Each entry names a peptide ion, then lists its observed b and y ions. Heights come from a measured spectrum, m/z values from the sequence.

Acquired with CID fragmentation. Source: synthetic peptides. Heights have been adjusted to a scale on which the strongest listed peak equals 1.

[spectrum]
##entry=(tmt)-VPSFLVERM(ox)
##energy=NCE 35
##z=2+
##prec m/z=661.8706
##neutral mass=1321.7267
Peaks
(322.154,0.050) y2
(329.239,0.580) b1
(497.755,0.020) y8++
(513.323,0.030) b3
(550.265,0.010) y4
(579.348,0.350) b8++
(773.476,0.100) b5
(810.418,0.020) y6
(872.544,0.110) b6
(897.450,0.010) y7
(994.503,1.000) y8
(1001.587,0.170) b7
(1157.688,0.010) b8

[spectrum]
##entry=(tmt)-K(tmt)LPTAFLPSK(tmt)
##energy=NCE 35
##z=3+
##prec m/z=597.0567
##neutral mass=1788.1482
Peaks
(280.684,0.100) y3++
(294.218,0.040) b1++
(337.226,0.060) y4++
(350.760,0.080) b2++
(376.276,0.070) y1
(449.810,0.100) b4++
(463.308,0.110) y2
(485.328,0.290) b5++
(545.329,0.180) y8++
(558.863,0.770) b6++
(560.361,1.000) y3
(587.428,0.020) b1
(601.871,0.080) y9++
(615.405,0.770) b7++
(663.931,0.010) b8++
(673.445,0.110) y4
(700.512,0.030) b2
(707.447,0.020) b9++
(820.513,0.060) y5
(891.550,0.030) y6
(969.650,0.020) b5
(1089.651,0.030) y8
(1116.718,0.030) b6
(1229.802,0.050) b7

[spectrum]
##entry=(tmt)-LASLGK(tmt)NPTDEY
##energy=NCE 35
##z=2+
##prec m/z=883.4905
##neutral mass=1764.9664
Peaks
(343.254,0.050) b1
(414.291,0.050) b2
(501.323,0.060) b3
(514.847,0.010) b6++
(548.280,0.010) y7++
(571.869,0.130) b7++
(614.407,0.060) b4
(620.395,0.020) b8++
(624.251,0.040) y5
(671.429,0.100) b5
(712.367,0.010) y11++
(728.432,1.000) b10++
(738.294,0.010) y6
(792.953,0.520) b11++
(1028.687,0.040) b6
(1095.552,0.020) y7
(1142.730,0.050) b7
(1152.573,0.090) y8
(1265.657,0.030) y9
(1352.690,0.030) y10
(1423.727,0.040) y11

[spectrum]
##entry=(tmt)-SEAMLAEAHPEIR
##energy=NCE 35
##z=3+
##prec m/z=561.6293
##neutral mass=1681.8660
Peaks
(175.119,0.034) y1
(209.126,0.045) y3++
(257.653,0.022) y4++
(288.203,0.517) y2
(317.202,0.045) b1
(326.182,0.157) y5++
(361.701,0.135) y6++
(417.246,0.315) y3
(426.222,0.067) y7++
(446.245,0.034) b2
(461.741,0.124) y8++
(514.298,1.000) y4
(517.282,0.124) b3
(518.283,0.124) y9++
(583.803,0.056) y10++
(585.295,0.528) b9++
(619.322,0.034) y11++
(633.821,0.045) b10++
(648.322,0.337) b4
(651.357,0.360) y5
(698.342,0.101) b11++
(722.394,0.157) y6
(761.406,0.214) b5
(832.444,0.101) b6
(851.437,0.112) y7
(922.474,0.067) y8
(961.486,0.135) b7
(1032.523,0.225) b8
(1035.558,0.022) y9

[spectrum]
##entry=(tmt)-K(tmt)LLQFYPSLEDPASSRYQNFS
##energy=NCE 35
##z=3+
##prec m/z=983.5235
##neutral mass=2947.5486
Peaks
(294.218,0.020) b1++
(350.760,0.040) b2++
(407.696,0.120) y6++
(471.331,0.350) b4++
(544.865,0.570) b5++
(578.773,0.010) y10++
(587.428,0.050) b1
(626.397,0.570) b6++
(674.923,0.030) b7++
(700.512,0.040) b2
(718.439,0.200) b8++
(774.981,0.120) b9++
(813.596,0.070) b3
(814.384,0.050) y6
(839.503,0.270) b10++
(849.392,0.110) y15++
(897.016,0.830) b11++
(901.416,0.060) y7
(930.924,0.050) y16++
(941.655,0.100) b4
(945.542,0.020) b12++
(988.448,0.050) y8
(1024.577,0.020) b14++
(1059.485,0.050) y9
(1068.487,0.010) y18++
(1088.723,0.170) b5
(1146.144,0.030) b16++
(1156.538,1.000) y10
(1227.675,0.040) b17++
(1251.786,0.370) b6
(1271.565,0.160) y11
(1291.705,0.080) b18++
(1348.839,0.060) b7
(1400.608,0.100) y12
(1435.871,0.010) b8
(1513.692,0.030) y13
(1600.724,0.030) y14
(1677.998,0.010) b10
(1697.777,0.240) y15
(1793.025,0.030) b11
(1860.840,0.020) y16

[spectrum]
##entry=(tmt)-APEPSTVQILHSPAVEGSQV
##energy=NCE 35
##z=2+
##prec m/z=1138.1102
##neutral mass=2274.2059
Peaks
(398.260,0.010) b2
(519.241,0.070) y5
(527.303,0.270) b3
(618.309,0.040) y6
(624.355,0.020) b4
(682.862,0.020) y13++
(689.346,0.020) y7
(701.898,0.200) b11++
(711.387,0.040) b5
(732.396,0.010) y14++
(745.414,0.530) b12++
(786.399,0.630) y8
(793.941,0.060) b13++
(812.435,0.090) b6
(826.436,0.010) y16++
(829.459,0.260) b14++
(873.431,0.330) y9
(874.963,0.120) y17++
(878.993,0.510) b15++
(911.504,0.200) b7
(943.515,0.740) b16++
(972.025,0.230) b17++
(988.010,0.140) y19++
(1010.490,0.460) y10
(1015.541,0.200) b18++
(1039.562,0.480) b8
(1079.571,0.740) b19++
(1123.574,0.160) y11
(1152.646,0.440) b9
(1236.658,0.100) y12
(1265.730,1.000) b10
(1364.717,0.050) y13
(1402.789,0.910) b11
(1463.785,0.030) y14
(1489.821,0.800) b12
(1564.833,0.020) y15
(1586.874,0.020) b13
(1657.911,0.040) b14
(1748.918,0.220) y17
(1756.979,0.050) b15
(1975.013,0.200) y19

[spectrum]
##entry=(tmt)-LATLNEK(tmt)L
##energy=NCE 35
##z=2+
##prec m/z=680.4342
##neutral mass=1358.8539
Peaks
(343.254,1.000) b1
(414.291,0.639) b2
(489.360,0.917) y2
(515.339,0.500) b3
(618.402,0.222) y3
(628.423,0.333) b4
(732.445,0.500) y4
(742.466,0.222) b5
(845.529,0.361) y5
(871.509,0.444) b6
(946.577,0.472) y6
(1017.614,0.528) y7

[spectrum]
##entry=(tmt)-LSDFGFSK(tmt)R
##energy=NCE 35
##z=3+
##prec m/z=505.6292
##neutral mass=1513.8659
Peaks
(343.254,0.010) b1
(383.742,0.010) y4++
(430.286,0.010) b2
(485.787,1.000) y6++
(545.313,0.390) b3
(586.817,0.020) y8++
(670.884,0.030) b8++
(749.403,0.020) b5

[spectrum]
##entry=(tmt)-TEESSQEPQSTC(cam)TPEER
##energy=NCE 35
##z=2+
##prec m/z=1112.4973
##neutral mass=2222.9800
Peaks
(331.218,0.030) b1
(460.260,0.140) b2
(530.257,0.170) y4
(589.303,0.190) b3
(631.305,0.070) y5
(676.335,0.100) b4
(763.367,0.100) b5
(791.335,0.090) y6
(891.426,0.240) b6
(892.383,0.220) y7
(979.415,0.150) y8
(1020.468,1.000) b7
(1204.526,0.960) y10
(1245.580,0.110) b9
(1332.612,0.050) b10
(1333.569,0.170) y11
(1433.659,0.040) b11
(1461.627,0.050) y12
(1548.659,0.090) y13
(1593.690,0.060) b12
(1635.692,0.170) y14
(1694.738,0.110) b13
(1764.734,0.060) y15
(1893.777,0.040) y16
(1920.833,0.070) b15

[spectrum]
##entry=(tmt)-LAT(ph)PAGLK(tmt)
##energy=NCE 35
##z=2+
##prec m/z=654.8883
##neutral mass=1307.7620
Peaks
(343.254,0.040) b1
(376.276,0.050) y1
(414.291,0.030) b2
(489.360,0.030) y2
(546.381,0.080) y3
(595.305,0.060) b3
(714.471,1.000) y5
(763.395,0.030) b5
(820.417,0.010) b6
(933.501,0.030) b7
(966.522,0.010) y7

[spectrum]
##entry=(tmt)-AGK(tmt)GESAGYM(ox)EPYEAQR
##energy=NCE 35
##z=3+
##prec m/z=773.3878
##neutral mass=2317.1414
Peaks
(374.215,0.333) y3
(451.279,0.333) b5++
(530.314,0.167) b7++
(558.824,0.333) b8++
(640.356,0.667) b9++
(709.306,0.333) y12++
(763.373,1.000) y6
(972.974,0.500) b14++
(1072.522,0.333) b16++

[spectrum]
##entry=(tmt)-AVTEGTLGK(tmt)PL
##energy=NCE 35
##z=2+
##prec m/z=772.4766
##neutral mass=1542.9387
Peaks
(301.207,0.110) b1
(400.276,0.110) b2
(457.797,0.020) y7++
(501.323,0.060) b3
(586.413,0.040) y3
(630.366,0.150) b4
(643.434,0.150) y4
(658.403,1.000) b9++
(687.387,0.070) b5
(706.929,0.030) b10++
(756.518,0.060) y5
(788.435,0.080) b6
(857.566,0.040) y6
(901.519,0.090) b7
(914.587,0.170) y7
(958.541,0.060) b8
(1043.630,0.050) y8
(1144.677,0.130) y9
(1243.746,0.060) y10
(1315.799,0.030) b9

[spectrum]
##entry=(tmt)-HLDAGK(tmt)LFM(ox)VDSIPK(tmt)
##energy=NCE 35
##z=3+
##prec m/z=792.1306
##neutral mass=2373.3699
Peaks
(367.229,0.071) b1
(376.276,0.143) y1
(473.328,1.000) y2
(480.313,0.071) b2
(540.832,0.143) b6++
(595.340,0.643) b3
(597.374,0.214) b7++
(670.908,0.214) b8++
(673.445,0.428) y4
(744.426,0.214) b9++
(851.474,0.571) b11++
(887.540,0.071) y6
(890.526,0.643) y12++
(894.990,0.143) b12++
(948.039,0.071) y13++
(951.532,0.286) b13++
(1000.058,0.071) b14++
(1004.581,0.214) y14++